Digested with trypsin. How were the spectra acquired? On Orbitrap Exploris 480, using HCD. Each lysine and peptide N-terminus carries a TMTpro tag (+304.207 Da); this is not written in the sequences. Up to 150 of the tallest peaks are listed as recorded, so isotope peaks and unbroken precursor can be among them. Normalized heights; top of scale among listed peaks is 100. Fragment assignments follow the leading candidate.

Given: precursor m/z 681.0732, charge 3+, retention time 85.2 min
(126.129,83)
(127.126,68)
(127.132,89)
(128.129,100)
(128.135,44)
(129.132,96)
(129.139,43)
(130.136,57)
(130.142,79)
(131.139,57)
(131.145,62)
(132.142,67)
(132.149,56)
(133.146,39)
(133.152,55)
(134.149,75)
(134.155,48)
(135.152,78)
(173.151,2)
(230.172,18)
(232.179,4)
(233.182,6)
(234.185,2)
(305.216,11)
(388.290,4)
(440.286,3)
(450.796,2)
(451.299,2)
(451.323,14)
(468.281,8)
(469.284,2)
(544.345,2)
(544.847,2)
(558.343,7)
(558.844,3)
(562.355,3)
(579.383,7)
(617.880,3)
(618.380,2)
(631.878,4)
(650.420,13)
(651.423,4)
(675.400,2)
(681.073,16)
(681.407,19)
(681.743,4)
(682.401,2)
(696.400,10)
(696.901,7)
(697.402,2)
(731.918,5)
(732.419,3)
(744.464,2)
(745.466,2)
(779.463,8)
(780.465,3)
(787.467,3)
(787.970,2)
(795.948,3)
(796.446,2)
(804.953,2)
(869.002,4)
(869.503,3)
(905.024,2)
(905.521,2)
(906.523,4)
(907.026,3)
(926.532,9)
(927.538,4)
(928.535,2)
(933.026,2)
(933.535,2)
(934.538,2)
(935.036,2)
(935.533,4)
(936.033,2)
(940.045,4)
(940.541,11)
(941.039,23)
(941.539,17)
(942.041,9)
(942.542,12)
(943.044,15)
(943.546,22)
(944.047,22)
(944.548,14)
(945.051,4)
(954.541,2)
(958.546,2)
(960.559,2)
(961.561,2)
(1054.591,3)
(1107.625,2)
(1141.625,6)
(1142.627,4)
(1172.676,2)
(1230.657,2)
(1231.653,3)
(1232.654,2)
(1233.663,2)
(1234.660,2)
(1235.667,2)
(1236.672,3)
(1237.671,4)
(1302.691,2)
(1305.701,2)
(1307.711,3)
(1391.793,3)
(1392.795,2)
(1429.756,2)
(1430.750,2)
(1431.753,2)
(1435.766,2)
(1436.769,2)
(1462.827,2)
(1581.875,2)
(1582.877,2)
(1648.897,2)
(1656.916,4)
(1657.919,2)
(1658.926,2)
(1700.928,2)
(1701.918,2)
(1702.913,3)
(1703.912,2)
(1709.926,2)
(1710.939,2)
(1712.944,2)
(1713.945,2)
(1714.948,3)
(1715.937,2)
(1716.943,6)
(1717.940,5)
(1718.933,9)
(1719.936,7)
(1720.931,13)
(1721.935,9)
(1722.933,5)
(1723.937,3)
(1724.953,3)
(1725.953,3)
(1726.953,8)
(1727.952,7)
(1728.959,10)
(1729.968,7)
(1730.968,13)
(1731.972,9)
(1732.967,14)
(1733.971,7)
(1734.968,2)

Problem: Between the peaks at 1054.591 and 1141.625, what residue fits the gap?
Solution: With a residue mass of 87.032, serine (S) matches the gap of 87.034.

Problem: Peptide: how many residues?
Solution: The peptide is 9 residues long.

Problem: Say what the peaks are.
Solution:
- 126.129: reporter ion
- 127.126: reporter ion
- 127.132: reporter ion
- 128.129: reporter ion
- 128.135: reporter ion
- 129.132: reporter ion
- 129.139: reporter ion
- 130.136: reporter ion
- 130.142: reporter ion
- 131.139: reporter ion
- 131.145: reporter ion
- 132.142: reporter ion
- 132.149: reporter ion
- 133.146: reporter ion
- 133.152: reporter ion
- 134.149: reporter ion
- 134.155: reporter ion
- 135.152: reporter ion
- 305.216: cleaved tag
- 440.286: a1
- 450.796: b2^2+
- 451.299: b2^2+ isotope
- 451.323: y1
- 468.281: b1
- 469.284: b1 isotope
- 558.343: b4^2+
- 558.844: b4^2+ isotope
- 562.355: y2-NH3
- 579.383: y2
- 631.878: b5^2+
- 650.420: y3
- 651.423: y3 isotope
- 675.400: precursor-NH3^3+
- 681.073: precursor^3+
- 681.407: precursor^3+ isotope
- 681.743: precursor^3+ 2nd isotope
- 696.400: b6^2+
- 696.901: b6^2+ isotope
- 697.402: b6^2+ 2nd isotope
- 731.918: b7^2+
- 732.419: b7^2+ isotope
- 779.463: y4
- 780.465: y4 isotope
- 787.467: y8^2+
- 787.970: y8^2+ isotope
- 795.948: b8^2+
- 796.446: b8^2+ isotope
- 926.532: y5
- 927.538: y5 isotope
- 928.535: y5 2nd isotope
- 1054.591: y6
- 1141.625: y7
- 1142.627: y7 isotope
- 1391.793: b6
- 1392.795: b6 isotope
- 1462.827: b7

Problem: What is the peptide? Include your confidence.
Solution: YKSQFEAQK [confident]